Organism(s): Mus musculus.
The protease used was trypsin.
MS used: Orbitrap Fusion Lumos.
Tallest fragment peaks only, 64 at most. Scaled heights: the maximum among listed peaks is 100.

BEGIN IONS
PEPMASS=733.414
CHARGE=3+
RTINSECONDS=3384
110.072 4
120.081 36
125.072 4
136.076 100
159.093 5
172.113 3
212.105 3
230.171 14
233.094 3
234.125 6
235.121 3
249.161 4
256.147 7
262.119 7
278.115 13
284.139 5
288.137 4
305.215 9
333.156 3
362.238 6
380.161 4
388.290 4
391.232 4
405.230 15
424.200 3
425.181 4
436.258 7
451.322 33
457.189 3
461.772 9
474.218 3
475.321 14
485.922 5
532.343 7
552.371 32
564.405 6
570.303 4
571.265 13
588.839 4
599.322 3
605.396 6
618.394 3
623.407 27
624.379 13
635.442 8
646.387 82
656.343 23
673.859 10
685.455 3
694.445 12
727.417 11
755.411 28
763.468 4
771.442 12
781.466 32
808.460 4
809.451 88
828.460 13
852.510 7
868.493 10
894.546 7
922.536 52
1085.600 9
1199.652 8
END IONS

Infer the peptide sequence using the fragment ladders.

From precursor m/z 733.414 and charge 3+, the neutral mass comes to 2197.220 Da.

y fragments, read from the C-terminus, starting with one water and one proton (19.018):
y1 451.322: +432.304 = K(+304.21)
y2 552.371: +101.049 = T
y3 623.407: +71.036 = A
y4 694.445: +71.038 = A
y6 852.510: +158.065 = a mass that would fit A + S, or G + T
From the end of the y ladder to the whole peptide (MH+): 1345.72 = a gap (residues unknown)

The b ions, taken from the N-terminus, build up from a proton (1.007):
b1 362.238: +361.231 = G with the terminal +304.21
b2 475.321: +113.083 = L/I
b3 532.343: +57.022 = G
b4 646.387: +114.044 = N
b5 809.451: +163.064 = Y
b6 922.536: +113.085 = L/I
b7 1085.600: +163.064 = Y
b8 1199.652: +114.052 = N

b 1199.652 plus y 852.510 differs from the neutral mass plus two protons by 147.07 = F

Result: (tmtpro)-GLGNYLYNF<158.065>AATK(tmtpro), incomplete where a mass is shown. I and L are not distinguished.

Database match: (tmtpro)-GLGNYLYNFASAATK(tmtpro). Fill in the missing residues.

158.065 = AS (calculated 158.069)
Its calculated mass is 2197.203 Da, and the precursor gives 2197.220.

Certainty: 99%
Peak identities: 120.081 [immonium F] | 136.076 [immonium Y] | 234.125 [internal-NF-CO] | 262.119 [internal-NF] | 278.115 [internal-NY] | 305.215 [intact tag] | 333.156 [internal-NFA] | 362.238 [b1] | 425.181 [internal-YNF] | 451.322 [y1] | 475.321 [b2] | 532.343 [b3] | 552.371 [y2] | 605.396 [y3-H2O] | 618.394 [a4] | 623.407 [y3] | 646.387 [b4] | 694.445 [y4] | 763.468 [y5-H2O] | 809.451 [b5] | 852.510 [y6] | 894.546 [a6] | 922.536 [b6] | 1085.600 [b7] | 1199.652 [b8]